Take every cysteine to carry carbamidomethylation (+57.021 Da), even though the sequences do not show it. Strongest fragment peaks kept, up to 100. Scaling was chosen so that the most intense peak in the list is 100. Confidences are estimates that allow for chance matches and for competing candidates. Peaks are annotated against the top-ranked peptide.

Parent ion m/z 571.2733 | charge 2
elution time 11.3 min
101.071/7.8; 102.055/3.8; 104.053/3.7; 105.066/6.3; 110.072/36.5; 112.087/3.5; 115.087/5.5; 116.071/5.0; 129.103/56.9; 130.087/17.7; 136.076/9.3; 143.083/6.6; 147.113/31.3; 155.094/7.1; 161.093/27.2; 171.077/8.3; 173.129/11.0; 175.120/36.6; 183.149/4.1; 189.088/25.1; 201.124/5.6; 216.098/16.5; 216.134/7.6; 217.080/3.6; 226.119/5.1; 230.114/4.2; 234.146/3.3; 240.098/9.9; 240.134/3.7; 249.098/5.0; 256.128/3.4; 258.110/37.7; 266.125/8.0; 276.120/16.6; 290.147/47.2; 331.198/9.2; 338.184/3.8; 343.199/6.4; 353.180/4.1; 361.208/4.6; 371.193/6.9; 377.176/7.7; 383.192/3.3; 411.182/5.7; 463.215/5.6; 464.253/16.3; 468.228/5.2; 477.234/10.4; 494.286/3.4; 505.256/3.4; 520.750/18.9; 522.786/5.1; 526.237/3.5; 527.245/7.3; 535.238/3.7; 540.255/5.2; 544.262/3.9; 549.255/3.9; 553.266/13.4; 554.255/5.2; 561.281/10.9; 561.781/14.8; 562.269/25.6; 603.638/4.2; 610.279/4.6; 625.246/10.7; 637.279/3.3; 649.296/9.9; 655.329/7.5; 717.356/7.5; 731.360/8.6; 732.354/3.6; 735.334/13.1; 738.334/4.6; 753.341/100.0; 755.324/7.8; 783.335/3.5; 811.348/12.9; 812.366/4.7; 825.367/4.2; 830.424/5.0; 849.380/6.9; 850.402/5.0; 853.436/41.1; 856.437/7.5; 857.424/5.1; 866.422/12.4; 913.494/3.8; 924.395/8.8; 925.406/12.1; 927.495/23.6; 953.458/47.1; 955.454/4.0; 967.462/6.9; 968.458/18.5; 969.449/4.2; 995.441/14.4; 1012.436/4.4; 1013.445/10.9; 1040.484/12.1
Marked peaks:
147.113	y1 +K
234.146	y2 +S
331.198	y3 +P
505.256	y5 +SS
753.341	y7 +PE[Cation:Na]
377.176	y7^2
866.422	y8 +L
953.458	y9 +S
477.234	y9^2
1040.484	y10 +S
520.750	y10^2
189.088	b2 +TS
276.120	b3 +S
637.279	b6 +LPE[Cation:Na]
811.348	b8 +SS
995.441	b10 +PS
129.103	y1-18
130.087	y1-17
216.134	y2-18
735.334	y7-18
468.228	y9-18^2
171.077	b2-18
258.110	b3-18
371.193	b4-18
161.093	a2
562.269	p-18^2
173.129	int. SL-28
201.124	int. SL
Assignment: TSSLPESSPSK + a sodium ion in place of a proton (+21.982 Da) (site open) (0.90)
Source protein: LIM domain and actin-binding protein 1 (Lima1, Q9ERG0)
Observed mass: 1140.532 Da

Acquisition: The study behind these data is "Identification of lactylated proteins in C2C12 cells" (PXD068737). Organism(s): Mus musculus. Sample conditions: strain: C2C12; material: cells; treatment: lactate; dose: 50 mM; extract: anti-lactyl-lysine immunoprecipitation. The enzyme used for digestion was trypsin. Data were collected with HCD fragmentation on Orbitrap Exploris 480.